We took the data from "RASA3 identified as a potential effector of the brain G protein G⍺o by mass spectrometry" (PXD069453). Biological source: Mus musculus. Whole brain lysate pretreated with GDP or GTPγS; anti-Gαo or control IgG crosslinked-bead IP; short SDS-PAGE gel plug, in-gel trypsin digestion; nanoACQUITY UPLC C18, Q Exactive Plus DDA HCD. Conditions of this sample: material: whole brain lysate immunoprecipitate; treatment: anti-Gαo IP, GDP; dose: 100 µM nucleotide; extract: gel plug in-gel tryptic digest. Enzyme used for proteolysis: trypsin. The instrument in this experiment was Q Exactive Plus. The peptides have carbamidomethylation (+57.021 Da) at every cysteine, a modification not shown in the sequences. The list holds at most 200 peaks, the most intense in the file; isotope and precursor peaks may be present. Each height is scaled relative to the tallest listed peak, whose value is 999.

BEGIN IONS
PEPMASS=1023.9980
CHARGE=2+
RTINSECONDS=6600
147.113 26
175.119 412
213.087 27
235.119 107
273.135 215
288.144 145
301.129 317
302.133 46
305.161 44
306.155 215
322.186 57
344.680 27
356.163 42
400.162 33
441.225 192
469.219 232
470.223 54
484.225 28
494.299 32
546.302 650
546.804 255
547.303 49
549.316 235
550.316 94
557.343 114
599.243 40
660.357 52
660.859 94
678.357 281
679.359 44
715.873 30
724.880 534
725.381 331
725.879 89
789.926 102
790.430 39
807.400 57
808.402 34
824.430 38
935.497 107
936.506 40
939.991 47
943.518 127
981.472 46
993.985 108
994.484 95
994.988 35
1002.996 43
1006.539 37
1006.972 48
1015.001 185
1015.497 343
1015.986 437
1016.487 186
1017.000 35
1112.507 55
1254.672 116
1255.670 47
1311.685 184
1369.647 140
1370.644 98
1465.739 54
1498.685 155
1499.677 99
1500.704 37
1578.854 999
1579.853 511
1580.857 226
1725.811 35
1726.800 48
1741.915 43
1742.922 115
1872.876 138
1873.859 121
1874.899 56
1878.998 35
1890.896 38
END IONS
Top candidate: (pyro)-QLMQDELDRKEEQVFR (0.99)
Calculated monoisotopic mass: 2045.9840 Da
Intensity explained: 45%
Backbone bonds with an ion: 11 of 15
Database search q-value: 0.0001
Protein: Unconventional myosin-Va (Myo5a, Q99104)
Position in protein: 1170-1185
Protein's organism: Mus musculus
Residues the ladder does not order: Q1-M3, L7-D8, Q13-V14
Labelled peaks: [(175.119, "y1"), (305.161, "y2-NH3"), (322.186, "y2"), (356.163, "b3"), (484.225, "b4"), (546.302, "y8 2+"), (546.804, "y8 2+ iso1"), (547.303, "y8 2+ iso2"), (549.316, "y4"), (550.316, "y4 iso1"), (660.357, "y10 2+"), (678.357, "y5"), (679.359, "y5 iso1"), (715.873, "y11-H2O 2+"), (724.880, "y11 2+"), (725.381, "y11 2+ iso1"), (725.879, "y11 2+ iso2"), (807.400, "y6"), (808.402, "y6 iso1"), (935.497, "y7"), (936.506, "y7 iso1"), (1015.001, "precursor-H2O 2+"), (1015.497, "precursor-NH3 2+"), (1112.507, "b9"), (1369.647, "b11"), (1370.644, "b11 iso1"), (1498.685, "b12"), (1499.677, "b12 iso1"), (1725.811, "b14"), (1726.800, "b14 iso1"), (1872.876, "b15")]